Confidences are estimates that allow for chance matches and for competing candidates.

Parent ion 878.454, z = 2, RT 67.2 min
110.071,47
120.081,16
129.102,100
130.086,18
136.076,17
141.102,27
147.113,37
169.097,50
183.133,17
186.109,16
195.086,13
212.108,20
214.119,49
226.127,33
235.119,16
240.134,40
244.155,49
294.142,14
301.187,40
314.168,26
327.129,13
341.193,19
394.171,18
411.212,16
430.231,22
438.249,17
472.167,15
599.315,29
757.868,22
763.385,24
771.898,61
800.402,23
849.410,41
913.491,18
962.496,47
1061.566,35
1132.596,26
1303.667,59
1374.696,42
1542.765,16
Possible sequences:
* VNPAAGNAVLSYHDSIK: near certain
Formula: C77H122N22O25
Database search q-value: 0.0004
Neutral mass: 1754.893 Da
Labelled peaks: immonium H at 110.071 | y1-H2O at 129.102 | y1-NH3 at 130.086 | immonium Y at 136.076 | int PA-CO at 141.102 | y1 at 147.113 | int PA at 169.097 | b2 at 214.119 | int PAA at 240.134 | b3-NH3 at 294.142 | y5 at 599.315 | y15-NH3^2+ at 763.385 | y15^2+ at 771.898 | y7 at 849.410 | y8 at 962.496 | y9 at 1061.566 | y10 at 1132.596 | y12 at 1303.667 | y13 at 1374.696

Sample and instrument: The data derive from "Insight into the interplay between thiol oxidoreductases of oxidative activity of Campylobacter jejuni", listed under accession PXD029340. The sample analysed here came from Campylobacter jejuni subsp. jejuni 81116. Periplasmic extracts (TSE osmotic shock), TCA precipitation, TCEP reduction, MMTS blocking, trypsin digestion, Oasis SPE; nanoAcquity UPLC BEH C18 (160 min ACN gradient) coupled to Q Exactive; pooled samples also measured in three m/z ranges. Experimental condition: strain: 81116; genome: CP000814; material: cells; extract: periplasmic proteins (osmotic shock, TCA precipitation); medium: BHI with 5% fetal bovine serum; time: 16-18 h; setting: microaerobic, 37 °C. Protease: trypsin. The instrument was Q Exactive.